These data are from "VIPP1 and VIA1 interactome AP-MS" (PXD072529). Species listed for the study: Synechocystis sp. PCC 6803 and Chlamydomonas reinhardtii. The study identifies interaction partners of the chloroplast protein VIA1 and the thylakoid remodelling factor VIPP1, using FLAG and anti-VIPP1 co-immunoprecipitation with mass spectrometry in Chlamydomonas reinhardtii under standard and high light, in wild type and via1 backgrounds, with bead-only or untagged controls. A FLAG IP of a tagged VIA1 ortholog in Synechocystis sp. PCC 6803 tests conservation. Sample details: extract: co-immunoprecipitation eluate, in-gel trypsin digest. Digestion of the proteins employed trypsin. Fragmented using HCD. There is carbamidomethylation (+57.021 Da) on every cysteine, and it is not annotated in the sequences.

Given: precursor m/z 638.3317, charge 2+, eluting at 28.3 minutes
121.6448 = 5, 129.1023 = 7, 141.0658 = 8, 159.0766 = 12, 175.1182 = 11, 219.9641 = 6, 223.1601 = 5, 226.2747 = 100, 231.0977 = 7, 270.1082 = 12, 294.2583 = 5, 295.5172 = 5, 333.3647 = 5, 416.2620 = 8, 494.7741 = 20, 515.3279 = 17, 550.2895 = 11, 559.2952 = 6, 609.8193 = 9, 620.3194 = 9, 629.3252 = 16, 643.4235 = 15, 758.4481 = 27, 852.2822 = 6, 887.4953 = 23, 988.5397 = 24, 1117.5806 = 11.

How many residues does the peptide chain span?
Its length is 11 residues.

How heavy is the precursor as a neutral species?
1274.649 Da, i.e. (m/z − 1.00728) × 2.

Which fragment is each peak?
b2-H2O (141.0658), b2 (159.0766), y1 (175.1182), internal-TE (231.0977), b3-H2O (270.1082), y3 (416.2620), y8++ (494.7741), y4 (515.3279), y9-H2O++ (550.2895), y9++ (559.2952), y10++ (609.8193), precursor-H2O++ (629.3252), y5 (643.4235), y6 (758.4481), y7 (887.4953), y8 (988.5397), y9 (1117.5806)

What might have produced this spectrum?
GTETEDKVQLR, probability 99%

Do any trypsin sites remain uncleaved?
1, after K7.

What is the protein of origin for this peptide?
Guanylate kinase 1 (CHLRE_08g377350v5, A0A2K3DHS7, Chlamydomonas reinhardtii), residues 894 to 904.

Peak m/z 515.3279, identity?
The peak at m/z 515.3279 comes from y4, that is, the last 4 residues (VQLR), charge 1+.

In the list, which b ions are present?
b2.